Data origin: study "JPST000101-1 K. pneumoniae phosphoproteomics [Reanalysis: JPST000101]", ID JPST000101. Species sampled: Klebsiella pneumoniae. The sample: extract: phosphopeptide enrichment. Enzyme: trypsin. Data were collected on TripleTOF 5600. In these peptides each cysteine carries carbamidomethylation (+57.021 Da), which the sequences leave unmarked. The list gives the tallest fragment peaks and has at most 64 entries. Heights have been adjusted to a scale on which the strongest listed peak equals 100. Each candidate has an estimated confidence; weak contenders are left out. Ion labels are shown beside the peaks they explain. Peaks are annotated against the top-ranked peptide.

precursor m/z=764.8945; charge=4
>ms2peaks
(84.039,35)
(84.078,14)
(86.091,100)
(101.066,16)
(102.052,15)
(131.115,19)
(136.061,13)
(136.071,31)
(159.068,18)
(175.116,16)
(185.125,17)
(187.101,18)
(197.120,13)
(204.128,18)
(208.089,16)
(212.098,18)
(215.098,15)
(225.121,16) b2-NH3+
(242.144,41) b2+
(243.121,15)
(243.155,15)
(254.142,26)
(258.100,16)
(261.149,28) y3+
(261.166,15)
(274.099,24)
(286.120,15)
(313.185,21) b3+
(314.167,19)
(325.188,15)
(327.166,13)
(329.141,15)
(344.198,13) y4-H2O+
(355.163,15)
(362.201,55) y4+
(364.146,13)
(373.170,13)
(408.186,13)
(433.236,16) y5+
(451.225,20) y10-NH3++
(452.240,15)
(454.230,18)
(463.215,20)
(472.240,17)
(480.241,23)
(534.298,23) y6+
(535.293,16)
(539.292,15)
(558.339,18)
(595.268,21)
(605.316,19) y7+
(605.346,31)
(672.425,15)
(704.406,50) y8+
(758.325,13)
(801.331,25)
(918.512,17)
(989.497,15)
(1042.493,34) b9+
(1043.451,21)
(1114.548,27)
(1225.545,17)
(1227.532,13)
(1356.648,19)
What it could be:
* LQAAYDGWHVVDLQEAIASADVVATATGGK (prob. 0.60)